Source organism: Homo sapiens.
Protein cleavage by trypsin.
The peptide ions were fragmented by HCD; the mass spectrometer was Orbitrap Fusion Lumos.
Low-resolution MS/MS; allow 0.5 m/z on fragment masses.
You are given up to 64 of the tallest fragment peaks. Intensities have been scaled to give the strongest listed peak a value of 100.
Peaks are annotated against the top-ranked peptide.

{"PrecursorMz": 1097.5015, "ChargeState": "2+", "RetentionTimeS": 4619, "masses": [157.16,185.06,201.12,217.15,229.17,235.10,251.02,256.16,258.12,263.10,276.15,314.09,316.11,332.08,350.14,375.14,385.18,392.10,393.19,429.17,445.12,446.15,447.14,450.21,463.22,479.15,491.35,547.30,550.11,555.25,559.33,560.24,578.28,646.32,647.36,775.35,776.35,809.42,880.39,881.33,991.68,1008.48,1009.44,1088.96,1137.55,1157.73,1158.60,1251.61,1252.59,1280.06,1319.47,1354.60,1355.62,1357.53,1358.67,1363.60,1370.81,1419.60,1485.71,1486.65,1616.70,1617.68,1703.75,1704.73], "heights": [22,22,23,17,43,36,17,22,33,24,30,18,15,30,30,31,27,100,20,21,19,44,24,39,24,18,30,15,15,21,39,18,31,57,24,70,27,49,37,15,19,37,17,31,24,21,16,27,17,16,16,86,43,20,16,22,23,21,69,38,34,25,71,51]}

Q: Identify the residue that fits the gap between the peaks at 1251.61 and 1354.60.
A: The peaks are 102.99 apart, matching cysteine (C) with residue mass 103.01.

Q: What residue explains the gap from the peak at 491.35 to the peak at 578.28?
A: Gap 86.93: serine (S), residue mass 87.03.

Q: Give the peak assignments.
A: a2 at 201.12, b2 at 229.17, y2-H2O at 258.12, y2 at 276.15, y3 at 375.14, b3 at 392.10, b3 13C at 393.19, y4-NH3 at 429.17, y4 at 446.15, a4 at 463.22, b4 at 491.35, y5 at 559.33, b5 at 578.28, y6 at 646.32, y6 13C at 647.36, y7 at 809.42, y8 at 880.39, y8 13C at 881.33, y9 at 1008.48, y9 13C at 1009.44, p-H2O²⁺ at 1088.96, y10 at 1137.55, y11 at 1251.61, y11 13C at 1252.59, y12 at 1354.60, y12 13C at 1355.62, a12 at 1357.53, y13 at 1485.71, y13 13C at 1486.65, y14 at 1616.70, y14 13C at 1617.68, y15 at 1703.75, y15 13C at 1704.73

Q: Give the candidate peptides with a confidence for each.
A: LDYVSMMCNEQAYSLAVEK
Estimated probability: 0.99

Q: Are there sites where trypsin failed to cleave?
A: Count: 0.

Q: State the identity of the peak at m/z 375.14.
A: Ion y3 is the peak at m/z 375.14: the last 3 residues (VEK), charge 1+.

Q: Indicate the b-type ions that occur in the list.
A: b2, b3, b4 and b5.